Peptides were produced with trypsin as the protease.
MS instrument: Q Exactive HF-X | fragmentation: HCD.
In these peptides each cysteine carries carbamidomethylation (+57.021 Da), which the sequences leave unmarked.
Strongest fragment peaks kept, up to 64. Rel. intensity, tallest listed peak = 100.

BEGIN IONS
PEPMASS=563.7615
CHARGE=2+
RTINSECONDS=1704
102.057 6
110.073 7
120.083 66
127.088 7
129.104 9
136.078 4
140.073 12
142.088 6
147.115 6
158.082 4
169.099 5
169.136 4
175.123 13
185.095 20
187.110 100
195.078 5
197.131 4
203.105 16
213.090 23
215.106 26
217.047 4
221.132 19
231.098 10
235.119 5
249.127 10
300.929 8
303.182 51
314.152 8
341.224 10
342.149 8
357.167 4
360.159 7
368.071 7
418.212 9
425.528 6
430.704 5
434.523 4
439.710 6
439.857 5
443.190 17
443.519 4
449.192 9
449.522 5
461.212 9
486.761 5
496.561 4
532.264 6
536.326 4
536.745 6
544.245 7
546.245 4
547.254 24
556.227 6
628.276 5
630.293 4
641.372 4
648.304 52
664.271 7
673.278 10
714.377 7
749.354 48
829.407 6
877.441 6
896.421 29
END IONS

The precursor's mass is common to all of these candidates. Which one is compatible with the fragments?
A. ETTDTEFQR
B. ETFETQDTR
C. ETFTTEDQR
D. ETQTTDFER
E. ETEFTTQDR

C, which is ETFTTEDQR. Looking at matched b and y ions, we get 3 for A, 3 for B, 7 for C, 2 for D and 3 for E.

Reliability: firm, 99%
Peak labels: a1 = 102.057, F immonium = 120.083, y1 = 175.123, a2 = 203.105, b2-H2O = 213.090, internal TF-CO = 221.132, b2 = 231.098, internal TF = 249.127, y2 = 303.182, b3-H2O = 360.159, y3 = 418.212, y7-H2O++ = 439.710, b4-H2O = 461.212, y4 = 547.254, y5-H2O = 630.293, y5 = 648.304, y6 = 749.354, y7 = 896.421